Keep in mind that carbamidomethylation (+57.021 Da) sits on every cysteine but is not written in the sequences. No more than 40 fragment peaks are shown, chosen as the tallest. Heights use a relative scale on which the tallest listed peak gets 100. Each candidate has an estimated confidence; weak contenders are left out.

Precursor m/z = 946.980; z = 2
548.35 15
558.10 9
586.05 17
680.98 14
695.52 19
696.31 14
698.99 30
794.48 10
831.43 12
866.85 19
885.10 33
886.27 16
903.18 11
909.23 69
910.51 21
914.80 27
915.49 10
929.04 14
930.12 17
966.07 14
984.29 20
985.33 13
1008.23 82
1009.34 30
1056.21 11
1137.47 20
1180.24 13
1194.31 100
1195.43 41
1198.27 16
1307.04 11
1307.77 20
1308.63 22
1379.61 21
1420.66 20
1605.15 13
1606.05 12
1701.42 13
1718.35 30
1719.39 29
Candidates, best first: {"EIDDIIGEVDVM(ox)M(ox)LLR": "near certain, 99%"}
Mods: oxidation on M12 and oxidation on M13 | Formula: C80H137N19O29S2 | Calculated mass: 1891.9271 Da | Share of listed intensity explained: 60% | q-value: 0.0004 | Measured neutral mass: 1891.945 Da
Labelled peaks: [(1194.31, "y10"), (1008.23, "y8"), (909.23, "y7"), (1195.43, "y10 isotope"), (885.10, "b8"), (1009.34, "y8 isotope"), (698.99, "b6"), (1420.66, "y12"), (984.29, "b9"), (1137.47, "y9"), (586.05, "b5"), (1198.27, "b11"), (886.27, "b8 isotope"), (548.35, "y4"), (680.98, "b6-H2O"), (1180.24, "b11-H2O"), (985.33, "b9 isotope"), (558.10, "a5")]

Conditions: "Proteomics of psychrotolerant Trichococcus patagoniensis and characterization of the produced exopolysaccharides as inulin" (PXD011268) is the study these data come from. Organism(s): Trichococcus patagoniensis. Cleaved with trypsin. Spectra were acquired by CID fragmentation; the instrument was LTQ Orbitrap. Fragment masses are of low resolution, good to about 0.5 m/z.